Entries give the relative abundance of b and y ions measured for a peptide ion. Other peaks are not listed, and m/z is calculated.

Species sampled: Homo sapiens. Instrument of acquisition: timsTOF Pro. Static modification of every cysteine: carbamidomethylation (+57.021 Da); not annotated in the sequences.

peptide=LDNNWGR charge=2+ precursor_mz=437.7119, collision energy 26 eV
mass=229.118 | rel=4 | label=b2; mass=232.140 | rel=11 | label=y2; mass=343.161 | rel=6 | label=b3; mass=418.220 | rel=17 | label=y3
mass=457.204 | rel=5 | label=b4; mass=532.263 | rel=34 | label=y4; mass=643.283 | rel=2 | label=b5; mass=646.306 | rel=94 | label=y5
mass=761.333 | rel=100 | label=y6

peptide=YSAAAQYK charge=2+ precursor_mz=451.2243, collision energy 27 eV
mass=310.176 | rel=79 | label=y2; mass=438.235 | rel=67 | label=y3; mass=509.272 | rel=90 | label=y4; mass=580.309 | rel=50 | label=y5
mass=592.273 | rel=65 | label=b6; mass=651.346 | rel=100 | label=y6; mass=738.378 | rel=76 | label=y7

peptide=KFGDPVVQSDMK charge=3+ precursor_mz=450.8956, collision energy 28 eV
mass=278.153 | rel=100 | label=y2; mass=333.192 | rel=81 | label=b3; mass=372.208 | rel=82 | label=b7^2; mass=393.180 | rel=57 | label=y3
mass=448.219 | rel=69 | label=b4; mass=480.212 | rel=58 | label=y4; mass=537.267 | rel=6 | label=b10^2; mass=545.272 | rel=74 | label=b5
mass=608.271 | rel=44 | label=y5; mass=644.340 | rel=18 | label=b6; mass=707.339 | rel=48 | label=y6; mass=806.408 | rel=57 | label=y7

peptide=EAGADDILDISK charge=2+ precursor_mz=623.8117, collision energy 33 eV
mass=462.256 | rel=35 | label=y4; mass=575.340 | rel=100 | label=y5; mass=803.451 | rel=72 | label=y7; mass=918.478 | rel=79 | label=y8
mass=1046.536 | rel=98 | label=y10

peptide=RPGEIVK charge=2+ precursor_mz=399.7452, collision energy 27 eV
mass=246.181 | rel=78 | label=y2; mass=311.183 | rel=45 | label=b3; mass=440.225 | rel=100 | label=b4; mass=545.329 | rel=83 | label=y5
mass=553.309 | rel=77 | label=b5; mass=642.382 | rel=41 | label=y6; mass=652.378 | rel=37 | label=b6

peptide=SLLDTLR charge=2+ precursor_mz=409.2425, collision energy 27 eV
mass=389.251 | rel=62 | label=y3; mass=429.234 | rel=6 | label=b4; mass=504.278 | rel=46 | label=y4; mass=617.362 | rel=100 | label=y5
mass=730.446 | rel=54 | label=y6

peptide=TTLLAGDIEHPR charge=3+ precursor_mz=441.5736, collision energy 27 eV
mass=272.172 | rel=100 | label=y2; mass=409.231 | rel=90 | label=y3; mass=429.271 | rel=68 | label=b4; mass=447.725 | rel=100 | label=y8^2
mass=538.273 | rel=60 | label=y4; mass=651.357 | rel=54 | label=y5; mass=766.384 | rel=60 | label=y6; mass=823.406 | rel=87 | label=y7
mass=894.443 | rel=77 | label=y8